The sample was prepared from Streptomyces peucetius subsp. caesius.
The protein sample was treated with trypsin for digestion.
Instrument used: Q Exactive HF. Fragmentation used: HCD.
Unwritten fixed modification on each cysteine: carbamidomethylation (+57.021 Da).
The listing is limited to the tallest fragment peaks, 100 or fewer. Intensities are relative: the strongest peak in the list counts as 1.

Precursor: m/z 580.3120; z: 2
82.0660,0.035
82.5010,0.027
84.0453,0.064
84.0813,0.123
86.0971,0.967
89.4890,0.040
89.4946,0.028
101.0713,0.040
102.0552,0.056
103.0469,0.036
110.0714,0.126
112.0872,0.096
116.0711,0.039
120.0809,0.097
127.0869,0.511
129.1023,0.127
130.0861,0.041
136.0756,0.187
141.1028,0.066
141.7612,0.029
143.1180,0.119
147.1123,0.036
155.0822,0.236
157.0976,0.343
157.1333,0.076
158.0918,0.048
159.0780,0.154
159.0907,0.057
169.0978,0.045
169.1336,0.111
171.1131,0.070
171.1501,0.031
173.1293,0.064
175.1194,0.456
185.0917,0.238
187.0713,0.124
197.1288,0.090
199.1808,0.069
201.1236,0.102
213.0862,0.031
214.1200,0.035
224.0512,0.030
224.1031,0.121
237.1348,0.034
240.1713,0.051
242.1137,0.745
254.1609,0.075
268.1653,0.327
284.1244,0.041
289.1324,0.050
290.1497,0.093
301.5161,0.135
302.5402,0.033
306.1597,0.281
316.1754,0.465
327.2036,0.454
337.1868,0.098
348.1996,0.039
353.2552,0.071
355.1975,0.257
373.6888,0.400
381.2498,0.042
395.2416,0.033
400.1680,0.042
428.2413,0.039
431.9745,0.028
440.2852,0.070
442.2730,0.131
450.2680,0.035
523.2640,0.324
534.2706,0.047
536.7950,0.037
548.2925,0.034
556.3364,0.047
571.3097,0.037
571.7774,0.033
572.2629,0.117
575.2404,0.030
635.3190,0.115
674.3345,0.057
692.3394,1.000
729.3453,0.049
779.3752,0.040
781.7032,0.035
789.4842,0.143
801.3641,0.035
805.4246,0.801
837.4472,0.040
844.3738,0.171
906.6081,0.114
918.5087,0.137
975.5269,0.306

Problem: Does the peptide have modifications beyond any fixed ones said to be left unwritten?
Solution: None to report.

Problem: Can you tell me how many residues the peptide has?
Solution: Peptide length = 11 residues.

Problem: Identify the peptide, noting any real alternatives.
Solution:
#1 SPGLIGTVEMR (confidence 0.99)

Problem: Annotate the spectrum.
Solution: immonium E-H2O = 84.05 | immonium L/I = 86.10 | immonium E = 102.06 | immonium R-NH3 = 112.09 | int. PG-CO = 127.09 | int. GL-CO = 143.12 | int. PG = 155.08 | a2 = 157.10 | y1-NH3 = 158.09 | int. GT = 159.08 | int. GL = 171.11 | int. TV-CO = 173.13 | y1 = 175.12 | b2 = 185.09 | int. TV = 201.12 | a3 = 214.12 | b3-H2O = 224.10 | b3 = 242.11 | int. PGL = 268.17 | y2-NH3 = 289.13 | y2 = 306.16 | a4 = 327.20 | b4-H2O = 337.19 | b4 = 355.20 | int. PGLI = 381.25 | b5-H2O = 450.27 | y4 = 534.27 | y10^2 = 536.80 | p-H2O^2 = 571.31 | y5 = 635.32 | y6-H2O = 674.33 | y6 = 692.34 | y7 = 805.42 | y8 = 918.51 | y9 = 975.53